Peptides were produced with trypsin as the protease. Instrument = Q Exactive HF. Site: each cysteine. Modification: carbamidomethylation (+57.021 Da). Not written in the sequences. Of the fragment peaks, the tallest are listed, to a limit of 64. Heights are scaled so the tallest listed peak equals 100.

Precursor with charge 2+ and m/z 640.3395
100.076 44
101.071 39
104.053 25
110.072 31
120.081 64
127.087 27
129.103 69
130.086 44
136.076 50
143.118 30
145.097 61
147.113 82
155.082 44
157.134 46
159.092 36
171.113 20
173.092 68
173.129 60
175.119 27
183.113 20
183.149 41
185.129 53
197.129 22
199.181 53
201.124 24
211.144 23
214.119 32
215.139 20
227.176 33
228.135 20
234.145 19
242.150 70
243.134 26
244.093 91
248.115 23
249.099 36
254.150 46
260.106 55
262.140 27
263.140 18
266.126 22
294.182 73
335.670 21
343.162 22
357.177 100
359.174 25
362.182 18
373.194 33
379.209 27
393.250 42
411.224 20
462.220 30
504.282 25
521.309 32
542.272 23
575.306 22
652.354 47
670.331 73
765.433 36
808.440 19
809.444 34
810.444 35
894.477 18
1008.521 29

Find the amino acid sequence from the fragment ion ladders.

The precursor m/z of 640.3395 at charge 2+ translates to a neutral mass of 1278.664 Da.

Start at 19.018 (water plus a proton) and follow the y series from the C-terminus:
y1 147.113: +128.095 = K
y2 294.182: +147.069 = F
y3 393.250: +99.068 = V
y4 521.309: +128.059 = Q
y5 652.354: +131.045 = M
y6 765.433: +113.079 = L/I
y7 894.477: +129.044 = E
y8 1008.521: +114.044 = N
Taking the last y ion from MH+ leaves 271.15 = an unresolved gap

That gives (271.15 Da)NELMQVFK; these steps do not settle the rest. Any L could be I.

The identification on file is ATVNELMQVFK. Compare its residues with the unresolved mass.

Gap 271.15 -> ATV (271.153)
Calculated mass 1278.664 Da; observed 1278.664 Da.

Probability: 0.99
Peak labels: 357.177 -> internal-NEL | 147.113 -> y1 | 294.182 -> y2 | 129.103 -> y1-H2O | 173.092 -> b2 | 120.081 -> imm. F | 145.097 -> a2 | 652.354 -> y5 | 254.150 -> b3-H2O | 155.082 -> b2-H2O | 130.086 -> y1-NH3 | 393.250 -> y3 | 101.071 -> imm. Q | 765.433 -> y6 | 373.194 -> internal-LMQ | 521.309 -> y4 | 1008.521 -> y8 | 359.174 -> internal-MQV | 504.282 -> y4-NH3 | 104.053 -> imm. M | 343.162 -> internal-VNE | 894.477 -> y7